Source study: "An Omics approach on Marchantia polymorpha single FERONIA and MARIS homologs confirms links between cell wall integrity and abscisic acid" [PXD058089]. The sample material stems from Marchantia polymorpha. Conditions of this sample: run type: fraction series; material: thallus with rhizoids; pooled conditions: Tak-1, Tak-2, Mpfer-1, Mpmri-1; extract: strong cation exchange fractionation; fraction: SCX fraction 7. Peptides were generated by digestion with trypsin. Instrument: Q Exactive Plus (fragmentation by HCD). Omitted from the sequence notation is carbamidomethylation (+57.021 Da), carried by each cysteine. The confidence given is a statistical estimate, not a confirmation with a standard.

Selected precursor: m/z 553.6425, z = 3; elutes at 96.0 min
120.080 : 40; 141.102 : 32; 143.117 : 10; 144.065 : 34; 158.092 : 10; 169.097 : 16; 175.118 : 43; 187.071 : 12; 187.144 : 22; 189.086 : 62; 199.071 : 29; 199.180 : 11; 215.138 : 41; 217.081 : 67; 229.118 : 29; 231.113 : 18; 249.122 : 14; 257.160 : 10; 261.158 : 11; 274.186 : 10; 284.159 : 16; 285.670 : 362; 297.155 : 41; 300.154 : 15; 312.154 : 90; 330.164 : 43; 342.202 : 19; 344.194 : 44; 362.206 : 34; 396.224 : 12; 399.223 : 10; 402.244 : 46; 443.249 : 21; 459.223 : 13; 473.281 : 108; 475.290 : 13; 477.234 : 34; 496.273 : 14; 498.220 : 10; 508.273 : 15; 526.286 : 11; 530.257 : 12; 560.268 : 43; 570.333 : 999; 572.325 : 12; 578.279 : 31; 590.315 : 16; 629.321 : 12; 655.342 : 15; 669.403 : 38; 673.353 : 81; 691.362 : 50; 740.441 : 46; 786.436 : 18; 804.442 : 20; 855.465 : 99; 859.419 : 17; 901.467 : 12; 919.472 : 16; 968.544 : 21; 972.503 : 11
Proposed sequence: DTLFTLIDAVPAQVR
P(correct): 99%
Lower-ranked matches: none found
Calculated mass: 1657.9039 Da; Explained intensity: 92%; Backbone bonds with an ion: 13 of 14; Neutral mass: 1657.906 Da; Residues the ladder does not order: D1-T2
Annotated peaks: 120.080: imm(F), 141.102: internal PA-CO, 158.092: y1-NH3, 169.097: internal PA, 175.118: y1, 187.071: internal DA, 187.144: internal TL-CO, 189.086: a2, 199.071: b2-H2O, 215.138: internal TL, 217.081: b2, 229.118: internal ID, 231.113: internal FT-H2O, 249.122: internal FT, 257.160: y2-NH3, 261.158: internal LF, 274.186: y2, 285.670: y5^2, 297.155: internal PAQ, 300.154: internal IDA, 312.154: b3-H2O, 330.164: b3, 342.202: internal LID, 362.206: y7-NH3^2, 396.224: internal VPAQ, 399.223: internal IDAV, 402.244: y3, 443.249: internal TLID, 459.223: b4-H2O, 473.281: y4, 475.290: internal LFTL, 477.234: b4, 560.268: b5-H2O, 570.333: y5, 578.279: b5, 669.403: y6, 673.353: b6-H2O, 691.362: b6, 740.441: y7, 786.436: b7-H2O, 804.442: b7, 855.465: y8, 901.467: b8-H2O, 919.472: b8, 968.544: y9, 972.503: b9-H2O